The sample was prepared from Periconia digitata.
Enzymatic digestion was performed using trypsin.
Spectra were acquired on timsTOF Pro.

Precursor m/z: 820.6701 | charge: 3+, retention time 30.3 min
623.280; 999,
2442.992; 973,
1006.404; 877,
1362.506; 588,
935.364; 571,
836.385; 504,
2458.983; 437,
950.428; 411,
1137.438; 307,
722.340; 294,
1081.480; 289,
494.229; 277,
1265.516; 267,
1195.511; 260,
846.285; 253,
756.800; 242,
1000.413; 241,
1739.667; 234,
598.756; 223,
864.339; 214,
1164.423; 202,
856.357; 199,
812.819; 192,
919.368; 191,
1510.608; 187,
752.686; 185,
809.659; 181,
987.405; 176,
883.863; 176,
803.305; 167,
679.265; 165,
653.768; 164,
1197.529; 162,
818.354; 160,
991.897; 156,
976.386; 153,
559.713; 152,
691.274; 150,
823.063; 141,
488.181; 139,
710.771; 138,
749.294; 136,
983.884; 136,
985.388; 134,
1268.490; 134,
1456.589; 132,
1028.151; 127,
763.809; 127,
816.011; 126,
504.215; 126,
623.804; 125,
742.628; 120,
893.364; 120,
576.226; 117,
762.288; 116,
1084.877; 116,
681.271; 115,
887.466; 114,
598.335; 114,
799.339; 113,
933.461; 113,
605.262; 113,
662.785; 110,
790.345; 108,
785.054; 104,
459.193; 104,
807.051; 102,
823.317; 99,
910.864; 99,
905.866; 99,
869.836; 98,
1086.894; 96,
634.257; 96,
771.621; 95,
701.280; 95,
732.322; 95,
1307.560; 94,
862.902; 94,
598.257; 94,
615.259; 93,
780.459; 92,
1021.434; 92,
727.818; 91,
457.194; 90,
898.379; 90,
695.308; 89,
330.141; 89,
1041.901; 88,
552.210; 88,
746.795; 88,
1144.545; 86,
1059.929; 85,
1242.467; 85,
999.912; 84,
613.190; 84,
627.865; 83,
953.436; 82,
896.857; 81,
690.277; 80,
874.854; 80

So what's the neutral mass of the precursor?
2458.988 Da, obtained as 3 × (m/z − 1.00728).

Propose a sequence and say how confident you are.
FAQDSEADAAMQNMNNVEFDGR - 0.99

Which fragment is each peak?
494.229 y4, 623.280 y5, 722.340 y6, 836.385 y7, 950.428 y8, 1081.480 y9, 1195.511 y10, 598.257 y10++, 727.818 y12++, 856.357 y15++, 999.912 y18++, 749.294 b7, 864.339 b8, 935.364 b9, 1006.404 b10, 1137.438 b11, 1265.516 b12, 1510.608 b14, 605.262 y5-H2O, 653.768 y11-NH3++, 790.345 y14-NH3++, 330.141 b3-NH3, 1362.506 b13-NH3

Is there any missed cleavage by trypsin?
Zero.

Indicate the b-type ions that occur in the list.
b7, b8, b9, b10, b11, b12 and b14.

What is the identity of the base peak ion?
Peak m/z 623.280 -> y5: the last 5 residues (EFDGR), charge 1+.